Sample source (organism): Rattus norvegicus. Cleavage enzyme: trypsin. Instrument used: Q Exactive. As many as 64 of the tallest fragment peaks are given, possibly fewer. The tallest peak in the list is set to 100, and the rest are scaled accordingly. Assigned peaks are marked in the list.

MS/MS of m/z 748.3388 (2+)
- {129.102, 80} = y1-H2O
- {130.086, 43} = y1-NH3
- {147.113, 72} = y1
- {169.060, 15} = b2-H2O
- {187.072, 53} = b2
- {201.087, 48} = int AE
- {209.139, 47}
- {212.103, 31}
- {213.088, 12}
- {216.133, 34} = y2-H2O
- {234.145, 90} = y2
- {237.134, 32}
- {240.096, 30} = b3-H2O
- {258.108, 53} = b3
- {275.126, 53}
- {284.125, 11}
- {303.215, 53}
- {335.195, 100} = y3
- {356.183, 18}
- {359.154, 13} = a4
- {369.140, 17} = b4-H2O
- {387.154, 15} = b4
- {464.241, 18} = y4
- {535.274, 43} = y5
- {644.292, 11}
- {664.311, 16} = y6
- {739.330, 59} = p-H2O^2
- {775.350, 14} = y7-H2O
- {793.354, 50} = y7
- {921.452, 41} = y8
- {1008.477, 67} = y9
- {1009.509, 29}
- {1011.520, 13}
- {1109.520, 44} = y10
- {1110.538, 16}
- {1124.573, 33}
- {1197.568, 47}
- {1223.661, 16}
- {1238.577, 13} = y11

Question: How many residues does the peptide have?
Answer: Number of residues: 14.

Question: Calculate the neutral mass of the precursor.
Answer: It is 1494.663 Da, since (m/z − 1.00728) × 2 gives that value.

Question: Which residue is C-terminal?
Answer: K (lysine).

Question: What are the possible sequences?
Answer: EGAETSKEEAETSK
Probability: 0.99